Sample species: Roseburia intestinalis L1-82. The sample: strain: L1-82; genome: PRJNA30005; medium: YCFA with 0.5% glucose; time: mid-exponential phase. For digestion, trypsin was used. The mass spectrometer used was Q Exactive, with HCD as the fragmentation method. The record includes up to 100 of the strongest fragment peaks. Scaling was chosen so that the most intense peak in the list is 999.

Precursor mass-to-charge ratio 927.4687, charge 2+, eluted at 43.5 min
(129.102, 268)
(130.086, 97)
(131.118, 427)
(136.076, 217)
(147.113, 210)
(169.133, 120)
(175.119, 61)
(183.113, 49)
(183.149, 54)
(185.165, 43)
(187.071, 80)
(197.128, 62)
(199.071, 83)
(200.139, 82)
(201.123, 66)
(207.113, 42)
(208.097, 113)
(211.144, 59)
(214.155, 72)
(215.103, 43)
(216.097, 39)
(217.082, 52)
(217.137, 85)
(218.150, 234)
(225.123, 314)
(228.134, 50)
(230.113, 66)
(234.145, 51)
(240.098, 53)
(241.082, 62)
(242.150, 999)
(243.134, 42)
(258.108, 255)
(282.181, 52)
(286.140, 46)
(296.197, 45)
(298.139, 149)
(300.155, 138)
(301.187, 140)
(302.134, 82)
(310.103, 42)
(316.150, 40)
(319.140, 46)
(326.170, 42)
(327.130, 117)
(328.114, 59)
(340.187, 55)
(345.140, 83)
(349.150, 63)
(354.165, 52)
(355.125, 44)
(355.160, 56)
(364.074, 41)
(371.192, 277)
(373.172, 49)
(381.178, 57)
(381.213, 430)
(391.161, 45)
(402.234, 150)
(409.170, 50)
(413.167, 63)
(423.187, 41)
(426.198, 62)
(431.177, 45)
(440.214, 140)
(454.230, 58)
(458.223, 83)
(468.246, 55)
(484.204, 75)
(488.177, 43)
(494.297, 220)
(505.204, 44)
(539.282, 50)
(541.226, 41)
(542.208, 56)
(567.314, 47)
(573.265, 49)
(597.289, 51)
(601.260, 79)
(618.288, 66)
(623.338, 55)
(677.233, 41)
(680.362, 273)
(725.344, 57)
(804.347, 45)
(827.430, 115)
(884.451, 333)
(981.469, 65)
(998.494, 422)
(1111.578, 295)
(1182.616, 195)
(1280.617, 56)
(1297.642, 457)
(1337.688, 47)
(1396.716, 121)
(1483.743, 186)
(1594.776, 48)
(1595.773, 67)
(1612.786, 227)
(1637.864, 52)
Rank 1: LQESVDALNGFGEIYAK 99%
Mods: none
Theoretical neutral mass: 1852.9207 Da
Bonds covered: 15 of 16
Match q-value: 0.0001
Observed mass: 1852.923 Da
Residues the ladder does not order: L1-Q2
Annotation:
y1 147.11
y2 218.15
y3 381.21
y4 494.30
y5 623.34
y6 680.36
y7 827.43
y8 884.45
y9 998.49
y10 1111.58
y11 1182.62
y12 1297.64
y13 1396.72
y14 1483.74
y15 1612.79
b2 242.15
b3 371.19
b4 458.22
y1-H2O 129.10
y1-NH3 130.09
y2-H2O 200.14
y2-NH3 201.12
y9-NH3 981.47
y12-NH3 1280.62
y15-H2O 1594.78
b2-NH3 225.12
b3-NH3 354.17
b4-H2O 440.21
b5-H2O 539.28
b7-H2O 725.34
a2 214.16
int DA 187.07
int ES-H2O 199.07
int VD 215.10
int ES 217.08
int LN 228.13
int QE-CO 230.11
int QE-H2O 240.10
int EI 243.13
int QE 258.11
int VDA 286.14
int ESV-H2O 298.14
int DAL 300.16
int SVD 302.13
int ESV 316.15
int NGF 319.14
int QES-H2O 327.13
int QES 345.14
int SVDA 373.17
int GFGE 391.16
int ESVD 431.18
imm. Y 136.08
y15-H2O+i 1595.77